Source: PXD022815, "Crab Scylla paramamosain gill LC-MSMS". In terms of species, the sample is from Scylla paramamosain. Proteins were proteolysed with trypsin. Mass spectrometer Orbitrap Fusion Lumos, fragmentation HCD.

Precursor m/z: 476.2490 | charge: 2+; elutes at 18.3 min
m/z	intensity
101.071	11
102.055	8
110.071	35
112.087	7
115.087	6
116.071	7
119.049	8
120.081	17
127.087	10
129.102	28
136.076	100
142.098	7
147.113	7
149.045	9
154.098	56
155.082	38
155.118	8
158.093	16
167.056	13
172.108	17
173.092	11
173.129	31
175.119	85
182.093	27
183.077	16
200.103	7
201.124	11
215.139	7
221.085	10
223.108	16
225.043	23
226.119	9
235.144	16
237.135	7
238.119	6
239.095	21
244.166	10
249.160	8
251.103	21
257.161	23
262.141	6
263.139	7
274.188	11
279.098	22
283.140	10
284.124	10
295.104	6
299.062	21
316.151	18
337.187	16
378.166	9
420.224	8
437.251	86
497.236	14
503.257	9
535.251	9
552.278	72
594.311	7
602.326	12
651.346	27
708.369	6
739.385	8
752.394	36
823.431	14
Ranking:
1. QATVDYVR [confident]
Modified residues: none; Precursor mass error: +1.4 ppm; Share of listed intensity explained: 65%; Order not shown by the fragments: none
Identified fragments: 136.076: immonium Y | 437.251: y3 | 175.119: y1 | 552.278: y4 | 155.082: int AT-H2O | 752.394: y6 | 173.129: int TV-CO | 651.346: y5 | 182.093: b2-H2O | 257.161: y2-NH3 | 279.098: int DY | 251.103: int DY-CO | 316.151: int TVD | 172.108: a2 | 235.144: int YV-CO | 158.093: y1-NH3 | 183.077: b2-NH3 | 823.431: y7 | 497.236: b5-H2O | 173.092: int AT | 101.071: a1 | 274.188: y2 | 201.124: int TV | 284.124: b3-NH3 | 283.140: b3-H2O | 535.251: y4-NH3 | 378.166: int VDY | 420.224: y3-NH3 | 200.103: b2 | 112.087: immonium R-NH3 | 263.139: int YV